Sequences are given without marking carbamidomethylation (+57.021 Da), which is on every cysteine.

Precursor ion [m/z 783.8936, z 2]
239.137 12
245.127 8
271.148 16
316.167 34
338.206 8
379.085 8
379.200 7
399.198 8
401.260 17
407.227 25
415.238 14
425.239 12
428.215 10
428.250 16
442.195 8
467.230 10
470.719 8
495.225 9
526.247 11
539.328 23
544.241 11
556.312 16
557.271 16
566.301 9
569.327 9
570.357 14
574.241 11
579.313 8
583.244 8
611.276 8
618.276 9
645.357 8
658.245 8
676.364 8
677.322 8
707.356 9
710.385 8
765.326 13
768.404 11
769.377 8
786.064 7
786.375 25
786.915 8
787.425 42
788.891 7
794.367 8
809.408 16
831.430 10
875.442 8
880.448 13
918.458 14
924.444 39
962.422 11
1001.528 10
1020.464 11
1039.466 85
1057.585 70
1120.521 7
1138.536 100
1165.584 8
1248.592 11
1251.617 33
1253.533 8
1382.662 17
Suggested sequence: IAMLVDDTQLYER - 0.99
PTMs: none; Formula: C68H111N17O23S; Calculated mass: 1565.7759 Da; Error: -2.1 ppm; Bonds covered: 7 of 12; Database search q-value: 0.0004; Observed mass: 1565.773 Da; Stretches of unproven order: I1-A2, T8-L10, Y11-R13
Annotation: y9 at 1138.54, y8 at 1039.47, y7 at 924.44, b3 at 316.17, y10 at 1251.62, y11 at 1382.66, y6 at 809.41, internal AMLV at 415.24, y3 at 467.23, y9-H2O at 1120.52

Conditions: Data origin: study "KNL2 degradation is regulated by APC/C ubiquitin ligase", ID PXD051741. Organism: Arabidopsis thaliana. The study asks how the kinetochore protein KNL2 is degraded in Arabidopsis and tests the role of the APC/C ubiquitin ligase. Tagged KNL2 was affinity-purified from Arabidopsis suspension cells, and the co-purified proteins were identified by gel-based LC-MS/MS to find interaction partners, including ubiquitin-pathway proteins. Sample conditions: extract: IgG bead affinity purification, in-gel tryptic digest. Proteolysis was carried out with trypsin. For these measurements the instrument was maXis.